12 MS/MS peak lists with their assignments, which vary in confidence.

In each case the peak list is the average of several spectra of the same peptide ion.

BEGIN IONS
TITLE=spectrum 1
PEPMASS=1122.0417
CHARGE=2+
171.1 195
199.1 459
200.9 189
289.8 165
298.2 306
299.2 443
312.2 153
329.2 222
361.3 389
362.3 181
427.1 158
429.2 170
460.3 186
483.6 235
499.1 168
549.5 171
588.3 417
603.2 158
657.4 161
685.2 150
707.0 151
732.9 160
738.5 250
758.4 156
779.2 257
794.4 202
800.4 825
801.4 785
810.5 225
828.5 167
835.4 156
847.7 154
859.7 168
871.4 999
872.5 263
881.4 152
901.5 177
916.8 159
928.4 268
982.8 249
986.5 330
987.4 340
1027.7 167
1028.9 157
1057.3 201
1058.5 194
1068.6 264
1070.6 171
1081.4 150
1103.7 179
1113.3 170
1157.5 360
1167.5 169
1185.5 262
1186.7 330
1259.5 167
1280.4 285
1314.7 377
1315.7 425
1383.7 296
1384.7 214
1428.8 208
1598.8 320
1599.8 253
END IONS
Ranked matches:
#1 VVVMSQGN[+0.9840]IEQADAPDQVWR 98%
Modifications: deamidation on N8; Intensity explained: 38%; Bond coverage: 12 of 19; Source protein: Sulfate/thiosulfate import ATP-binding protein CysA (cysA, P16676)
Assignments:
171.1: a2
199.1: b2
298.2: b3
361.3: y2
429.2: b4
460.3: y3
588.3: y4
800.4: y6
871.4: y7
872.5: y7 iso1
901.5: a9
986.5: y8
1057.3: y9
1113.3: prec-H2O^2
1167.5: y10-H2O
1185.5: y10
1186.7: b11
1314.7: y11

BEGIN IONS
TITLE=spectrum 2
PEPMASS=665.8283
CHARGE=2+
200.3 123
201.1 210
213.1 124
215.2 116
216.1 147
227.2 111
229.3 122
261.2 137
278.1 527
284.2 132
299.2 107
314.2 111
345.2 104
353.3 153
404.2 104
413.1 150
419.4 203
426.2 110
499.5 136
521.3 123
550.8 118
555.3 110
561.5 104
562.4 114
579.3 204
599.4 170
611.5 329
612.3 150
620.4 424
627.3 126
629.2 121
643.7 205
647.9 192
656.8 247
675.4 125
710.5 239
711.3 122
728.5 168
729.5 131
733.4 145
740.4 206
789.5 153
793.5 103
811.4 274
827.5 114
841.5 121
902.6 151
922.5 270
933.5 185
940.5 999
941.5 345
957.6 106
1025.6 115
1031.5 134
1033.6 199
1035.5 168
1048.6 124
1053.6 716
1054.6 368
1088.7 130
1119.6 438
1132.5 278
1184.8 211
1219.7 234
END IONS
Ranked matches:
#1 SLIAGHMTEIMQ 99%
Modifications: none; Intensity explained: 40%; Bond coverage: 7 of 11; Source protein: GTP cyclohydrolase 1 (folE, P0A6T5)
Assignments:
201.1: b2
261.2: y2-NH3
278.1: y2
314.2: b3
579.3: b6
656.8: prec-H2O^2
710.5: b7
711.3: b7 iso1
793.5: b8-H2O
811.4: b8
922.5: b9-H2O
940.5: b9
941.5: b9 iso1
1025.6: a10
1035.5: b10-H2O
1053.6: b10
1054.6: b10 iso1

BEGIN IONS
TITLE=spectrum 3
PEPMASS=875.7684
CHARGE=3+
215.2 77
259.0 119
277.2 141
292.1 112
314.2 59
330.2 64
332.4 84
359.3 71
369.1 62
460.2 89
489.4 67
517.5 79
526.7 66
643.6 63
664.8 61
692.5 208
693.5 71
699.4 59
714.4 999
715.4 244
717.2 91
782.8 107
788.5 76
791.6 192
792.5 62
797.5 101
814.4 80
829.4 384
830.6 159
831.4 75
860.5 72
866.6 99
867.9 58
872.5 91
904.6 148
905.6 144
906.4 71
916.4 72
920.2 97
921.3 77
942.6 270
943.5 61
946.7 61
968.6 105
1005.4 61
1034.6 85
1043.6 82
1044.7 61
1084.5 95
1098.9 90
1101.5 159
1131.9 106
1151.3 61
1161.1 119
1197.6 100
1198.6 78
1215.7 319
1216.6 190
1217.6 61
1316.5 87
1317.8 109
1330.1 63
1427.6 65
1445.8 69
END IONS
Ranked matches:
#1 TDLDKL[+6.0201]VIEM[+15.9949]ETN[+0.9840]GTIDPEEAIR 99%
Modifications: a heavy SILAC label on L6, oxidation on M10 and deamidation on N13; Intensity explained: 50%; Bond coverage: 12 of 22; Source protein: DNA-directed RNA polymerase subunit alpha (rpoA, P0A7Z4)
Assignments:
330.2: b3
359.3: y3
517.5: b9^2
692.5: b6
693.5: b6 iso1
714.4: y6
715.4: y6 iso1
791.6: b7
792.5: b7 iso1
829.4: y7
830.6: y7 iso1
904.6: b8
942.6: y8
943.5: y8 iso1
1043.6: y9
1044.7: y9 iso1
1197.6: y11-H2O
1215.7: y11
1216.6: y11 iso1
1445.8: y13

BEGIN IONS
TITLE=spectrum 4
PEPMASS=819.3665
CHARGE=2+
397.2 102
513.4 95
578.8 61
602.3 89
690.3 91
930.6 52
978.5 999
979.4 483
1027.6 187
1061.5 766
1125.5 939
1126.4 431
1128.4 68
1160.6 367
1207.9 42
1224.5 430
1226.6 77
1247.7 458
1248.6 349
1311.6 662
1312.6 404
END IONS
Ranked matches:
#1 VGGLSVM[+15.9949]C[+57.0215]EDAEAAGR 90%
Modifications: oxidation on M7 and carbamidomethylation on C8; Intensity explained: 64%; Bond coverage: 4 of 15; Source protein: Aromatic-amino-acid aminotransferase (tyrB, P04693)
Assignments:
397.2: b5-NH3
513.4: b6
978.5: y9
979.4: y9 iso1
1125.5: y10
1126.4: y10 iso1
1224.5: y11
1311.6: y12
1312.6: y12 iso1

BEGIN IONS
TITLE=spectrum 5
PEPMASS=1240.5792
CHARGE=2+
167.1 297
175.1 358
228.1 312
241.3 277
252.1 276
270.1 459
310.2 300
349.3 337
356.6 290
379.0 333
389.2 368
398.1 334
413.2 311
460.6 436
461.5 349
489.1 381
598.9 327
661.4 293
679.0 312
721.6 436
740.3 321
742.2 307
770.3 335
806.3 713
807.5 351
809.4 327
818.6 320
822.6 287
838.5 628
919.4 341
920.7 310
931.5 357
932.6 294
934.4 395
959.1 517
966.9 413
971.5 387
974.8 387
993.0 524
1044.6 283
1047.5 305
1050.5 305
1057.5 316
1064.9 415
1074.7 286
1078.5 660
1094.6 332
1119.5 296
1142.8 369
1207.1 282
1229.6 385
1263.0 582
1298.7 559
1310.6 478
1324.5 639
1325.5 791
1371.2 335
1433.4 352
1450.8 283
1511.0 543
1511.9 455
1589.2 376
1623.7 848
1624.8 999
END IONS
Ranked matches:
#1 SNN[+0.9840]GSSPLVLWYNQLGMNDVDR 45%
#2 SNNGSSPLVLWYN[+0.9840]QLGMNDVDR 20%
#3 SN[+0.9840]NGSSPLVLWYNQLGMNDVDR 20%
The fragments leave the site open.
Source protein: Phosphoenolpyruvate synthase (ppsA, P23538)
Assignments for the first candidate:
175.1: y1
389.2: y3
740.3: b8-H2O
806.3: y7
807.5: y7 iso1
919.4: y8
966.9: y16^2
1047.5: y9
1324.5: y11
1623.7: y13
1624.8: y13 iso1

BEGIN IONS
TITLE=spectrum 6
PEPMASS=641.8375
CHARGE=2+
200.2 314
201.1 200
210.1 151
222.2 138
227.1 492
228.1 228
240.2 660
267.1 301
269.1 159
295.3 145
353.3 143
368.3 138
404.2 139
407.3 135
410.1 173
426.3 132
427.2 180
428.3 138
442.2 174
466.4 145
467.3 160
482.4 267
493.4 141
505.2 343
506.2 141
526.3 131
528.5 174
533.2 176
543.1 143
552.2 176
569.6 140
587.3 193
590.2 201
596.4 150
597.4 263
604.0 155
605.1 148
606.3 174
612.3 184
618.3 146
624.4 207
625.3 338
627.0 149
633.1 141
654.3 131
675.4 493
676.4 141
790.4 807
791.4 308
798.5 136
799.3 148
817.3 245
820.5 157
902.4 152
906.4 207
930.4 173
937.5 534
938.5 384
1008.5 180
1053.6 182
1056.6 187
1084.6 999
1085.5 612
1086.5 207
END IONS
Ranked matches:
#1 VVFFDGITAGEK 99%
Modifications: none; Intensity explained: 37%; Bond coverage: 7 of 11
Assignments:
404.2: y4
493.4: b4
505.2: y5
506.2: y5 iso1
590.2: b5-H2O
618.3: y6
633.1: prec-H2O^2
675.4: y7
676.4: y7 iso1
790.4: y8
791.4: y8 iso1
937.5: y9
938.5: y9 iso1
1084.6: y10
1085.5: y10 iso1

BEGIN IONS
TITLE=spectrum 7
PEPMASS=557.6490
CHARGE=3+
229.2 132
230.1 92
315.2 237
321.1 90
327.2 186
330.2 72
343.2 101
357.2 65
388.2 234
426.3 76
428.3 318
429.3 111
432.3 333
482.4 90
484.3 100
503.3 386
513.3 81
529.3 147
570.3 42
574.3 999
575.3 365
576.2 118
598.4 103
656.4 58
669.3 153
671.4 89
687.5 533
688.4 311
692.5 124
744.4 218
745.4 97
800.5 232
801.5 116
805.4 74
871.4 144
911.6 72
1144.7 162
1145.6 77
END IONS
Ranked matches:
#1 SLNLVSEQLLAAN[+0.9840]GLK 99%
Modifications: deamidation on N13; Intensity explained: 65%; Bond coverage: 9 of 15; Source protein: Metalloprotease TldD (tldD, P0AGG8)
Assignments:
315.2: b3
428.3: b4
429.3: b4 iso1
432.3: y4
503.3: y5
529.3: y10^2
574.3: y6
575.3: y6 iso1
687.5: y7
688.4: y7 iso1
800.5: y8
801.5: y8 iso1
871.4: b8
911.6: y9-NH3
1144.7: y11
1145.6: y11 iso1

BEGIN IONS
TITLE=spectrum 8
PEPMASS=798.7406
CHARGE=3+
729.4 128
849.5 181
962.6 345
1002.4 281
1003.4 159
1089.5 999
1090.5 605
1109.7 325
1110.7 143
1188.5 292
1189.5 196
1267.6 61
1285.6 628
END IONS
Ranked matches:
#1 VKPQVYAGL[+6.0201]FPVSSDDYEAFR 90%
Modifications: a heavy SILAC label on L9; Intensity explained: 90%; Bond coverage: 5 of 20; Source protein: Elongation factor 4 (lepA, P60785)
Assignments:
962.6: b9
1002.4: y8
1003.4: y8 iso1
1089.5: y9
1090.5: y9 iso1
1109.7: b10
1188.5: y10
1189.5: y10 iso1
1267.6: y11-H2O
1285.6: y11

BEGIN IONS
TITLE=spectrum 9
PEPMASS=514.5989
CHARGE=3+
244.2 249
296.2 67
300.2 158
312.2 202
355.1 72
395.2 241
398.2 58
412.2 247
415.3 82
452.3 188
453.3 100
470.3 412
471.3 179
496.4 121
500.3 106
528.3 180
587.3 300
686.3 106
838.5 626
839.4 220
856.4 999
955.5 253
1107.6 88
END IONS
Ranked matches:
#1 SSLEAVVDTL[+6.0201]DQMK 60%
Assignments:
470.3: b5-H2O
471.3: b5-H2O iso1
528.3: y9^2
587.3: b6
686.3: b7
856.4: y7
955.5: y8
1107.6: y10-H2O

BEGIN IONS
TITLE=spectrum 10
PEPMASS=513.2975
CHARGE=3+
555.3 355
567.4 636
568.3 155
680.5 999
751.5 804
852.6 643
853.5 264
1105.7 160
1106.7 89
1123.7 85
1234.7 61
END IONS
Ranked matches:
#1 TAIESALTALETAL[+6.0201]K 90%
Modifications: a heavy SILAC label on L14; Intensity explained: 100%; Bond coverage: 5 of 14; Source protein: Chaperone protein DnaK (dnaK, P0A6Y8)
Assignments:
555.3: b6-H2O
567.4: y5
568.3: y5 iso1
680.5: y6
751.5: y7
852.6: y8
853.5: y8 iso1
1105.7: y11-H2O
1106.7: y11-H2O iso1
1123.7: y11
1234.7: y12-H2O

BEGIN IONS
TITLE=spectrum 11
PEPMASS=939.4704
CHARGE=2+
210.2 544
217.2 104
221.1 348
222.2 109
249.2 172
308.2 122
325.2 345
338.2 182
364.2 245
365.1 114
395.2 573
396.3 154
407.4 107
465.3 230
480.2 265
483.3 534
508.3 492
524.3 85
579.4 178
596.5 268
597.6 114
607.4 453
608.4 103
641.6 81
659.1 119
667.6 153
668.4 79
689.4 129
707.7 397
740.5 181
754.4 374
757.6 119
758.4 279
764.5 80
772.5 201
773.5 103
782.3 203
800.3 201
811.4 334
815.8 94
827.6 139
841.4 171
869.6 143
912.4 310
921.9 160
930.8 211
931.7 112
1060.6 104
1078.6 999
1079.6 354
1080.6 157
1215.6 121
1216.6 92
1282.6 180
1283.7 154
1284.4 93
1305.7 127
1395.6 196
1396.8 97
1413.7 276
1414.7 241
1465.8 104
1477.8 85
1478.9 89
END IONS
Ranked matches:
#1 TFDTPTHPNSLAL[+6.0201]SADGK 90%
Modifications: a heavy SILAC label on L13; Intensity explained: 37%; Bond coverage: 7 of 17; Source protein: Uncharacterized protein YncE (yncE, P76116)
Assignments:
221.1: a2
249.2: b2
364.2: b3
465.3: b4
579.4: y6-NH3
596.5: y6
597.6: y6 iso1
659.1: y13^2
707.7: y14^2
782.3: b7-H2O
800.3: b7
1060.6: y11-H2O
1078.6: y11
1079.6: y11 iso1
1215.6: y12
1216.6: y12 iso1
1282.6: b12
1283.7: b12 iso1
1413.7: y14
1414.7: y14 iso1

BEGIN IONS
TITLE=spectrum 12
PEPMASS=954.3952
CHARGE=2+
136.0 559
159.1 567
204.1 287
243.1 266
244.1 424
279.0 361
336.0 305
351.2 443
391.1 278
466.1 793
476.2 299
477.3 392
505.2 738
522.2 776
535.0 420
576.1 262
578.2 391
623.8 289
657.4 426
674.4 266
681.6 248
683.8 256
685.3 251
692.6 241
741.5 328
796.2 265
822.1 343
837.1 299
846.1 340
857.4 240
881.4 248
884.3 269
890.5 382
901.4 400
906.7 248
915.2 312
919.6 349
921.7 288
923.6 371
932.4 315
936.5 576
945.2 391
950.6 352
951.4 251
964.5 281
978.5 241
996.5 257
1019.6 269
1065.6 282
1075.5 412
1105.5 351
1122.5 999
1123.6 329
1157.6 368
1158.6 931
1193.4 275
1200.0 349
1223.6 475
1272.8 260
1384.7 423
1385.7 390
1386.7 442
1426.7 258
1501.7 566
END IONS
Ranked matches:
#1 WGYDYTGNADNNAN[+0.9840]FGK 85%
#2 WGYDYTGN[+0.9840]ADNNANFGK 5%
The fragments leave the site open.
Modifications: deamidation on N14; Intensity explained: 30%; Bond coverage: 10 of 16; Source protein: Maltoporin (lamB, P02943)
Assignments for the first candidate:
136.0: imm(Y)
204.1: y2
244.1: b2
351.2: y3
466.1: y4
476.2: y9^2
522.2: b4
685.3: b5
945.2: prec-H2O^2
1065.6: y10
1122.5: y11
1123.6: y11 iso1
1223.6: y12
1386.7: y13
1501.7: y14

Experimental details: The sample analysed here came from Escherichia coli. These are HCD spectra. Fragment masses are of low resolution, good to about 0.5 m/z.